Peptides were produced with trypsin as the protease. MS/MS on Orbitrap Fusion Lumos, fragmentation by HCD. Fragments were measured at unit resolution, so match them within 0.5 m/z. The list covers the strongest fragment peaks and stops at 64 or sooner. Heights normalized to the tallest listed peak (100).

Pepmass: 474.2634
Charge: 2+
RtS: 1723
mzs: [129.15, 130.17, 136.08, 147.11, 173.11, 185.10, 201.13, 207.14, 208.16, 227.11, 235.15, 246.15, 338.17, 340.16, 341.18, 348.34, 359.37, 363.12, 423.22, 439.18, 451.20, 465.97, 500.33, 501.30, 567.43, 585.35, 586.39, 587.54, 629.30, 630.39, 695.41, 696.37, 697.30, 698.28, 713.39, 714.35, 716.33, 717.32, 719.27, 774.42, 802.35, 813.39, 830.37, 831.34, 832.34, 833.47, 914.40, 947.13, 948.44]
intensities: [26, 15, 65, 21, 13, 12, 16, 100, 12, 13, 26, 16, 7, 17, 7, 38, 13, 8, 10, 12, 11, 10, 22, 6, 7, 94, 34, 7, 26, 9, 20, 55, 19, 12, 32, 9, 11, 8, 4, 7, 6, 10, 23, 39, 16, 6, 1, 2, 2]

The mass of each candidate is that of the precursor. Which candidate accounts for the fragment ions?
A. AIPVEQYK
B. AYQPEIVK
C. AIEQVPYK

AYQPEIVK, choice B.

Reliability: near certain, 99%
Matched peaks:
a2: 207.14
y5: 585.35
imm. Y: 136.08
y6-NH3: 696.37
y6-H2O++: 348.34
y5 isotope: 586.39
y6: 713.39
b2: 235.15
y1-H2O: 129.15
y1: 147.11
y6-H2O: 695.41
y6-NH3 isotope: 697.30
y2: 246.15
y3: 359.37
y6 isotope: 714.35
b3: 363.12
y5-H2O: 567.43